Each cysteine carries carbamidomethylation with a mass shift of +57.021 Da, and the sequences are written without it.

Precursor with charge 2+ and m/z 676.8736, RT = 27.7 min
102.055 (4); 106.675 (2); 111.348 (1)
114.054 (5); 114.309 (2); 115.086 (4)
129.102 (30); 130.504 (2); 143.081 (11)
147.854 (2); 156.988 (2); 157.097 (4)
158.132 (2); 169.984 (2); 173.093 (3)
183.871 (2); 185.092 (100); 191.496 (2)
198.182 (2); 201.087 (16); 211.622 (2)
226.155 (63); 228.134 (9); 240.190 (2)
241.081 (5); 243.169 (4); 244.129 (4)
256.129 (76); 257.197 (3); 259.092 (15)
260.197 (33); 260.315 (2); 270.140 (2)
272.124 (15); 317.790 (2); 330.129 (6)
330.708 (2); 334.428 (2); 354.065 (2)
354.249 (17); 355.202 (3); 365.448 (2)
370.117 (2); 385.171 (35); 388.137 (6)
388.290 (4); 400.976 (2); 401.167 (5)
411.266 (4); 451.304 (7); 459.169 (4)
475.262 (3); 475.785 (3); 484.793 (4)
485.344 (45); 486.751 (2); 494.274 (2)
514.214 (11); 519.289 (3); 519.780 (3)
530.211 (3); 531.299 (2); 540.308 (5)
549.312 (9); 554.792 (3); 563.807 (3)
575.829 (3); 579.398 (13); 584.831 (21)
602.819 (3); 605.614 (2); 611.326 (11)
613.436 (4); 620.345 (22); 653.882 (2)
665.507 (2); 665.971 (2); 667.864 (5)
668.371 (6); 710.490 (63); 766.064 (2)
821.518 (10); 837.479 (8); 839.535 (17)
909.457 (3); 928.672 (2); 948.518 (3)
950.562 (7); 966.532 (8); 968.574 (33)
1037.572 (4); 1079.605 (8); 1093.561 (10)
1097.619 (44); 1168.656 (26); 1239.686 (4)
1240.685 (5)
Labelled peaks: 260.197 (y2 +KL), 388.290 (y3 +K), 485.344 (y4 +P), 613.436 (y5 +K), 710.490 (y6 +P), 839.535 (y7 +E), 968.574 (y8 +E), 484.793 (y8++), 1097.619 (y9 +E), 549.312 (y9++), 1168.656 (y10 +A), 584.831 (y10++), 1239.686 (y11 +A), 620.345 (y11++), 114.054 (b1 +[+42.0106]-A), 185.092 (b2 +A), 256.129 (b3 +A), 385.171 (b4 +E), 514.214 (b5 +E), 1093.561 (b10), 611.326 (b11++ +K), 243.169 (y2-NH3), 821.518 (y7-H2O), 411.266 (y7-H2O++), 950.562 (y8-H2O), 475.785 (y8-H2O++), 1079.605 (y9-H2O), 540.308 (y9-H2O++), 575.829 (y10-H2O++), 602.819 (b11-NH3++), 157.097 (a2), 228.134 (a3), 667.864 (precursor-H2O++), 115.086 (AA-CO internal), 143.081 (AA internal), 173.093 (AE-CO internal), 201.087 (AE internal), 226.155 (PK internal), 241.081 (EE-H2O internal), 257.197 (KK internal), 259.092 (EE internal), 272.124 (AAE internal), 330.129 (AEE internal), 354.249 (KPK internal), 388.137 (EEE internal), 401.167 (AAEE internal), 451.304 (PKPK internal), 459.169 (AEEE internal), 579.398 (PKPKK internal), 102.055 (Imm-E), 668.371 (precursor-H2O++ iso1), 1240.685 (y11 iso1)
Top candidate: [+42.0106]-AAAEEEPKPKKL [very strong]
Calculated monoisotopic mass: 1351.7347 Da; Share of listed intensity explained: 86%; From protein: Adenosine kinase (ADK, P55263); Residues the ladder does not order: none

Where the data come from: The sample was taken from Homo sapiens. Peptides were fragmented with HCD.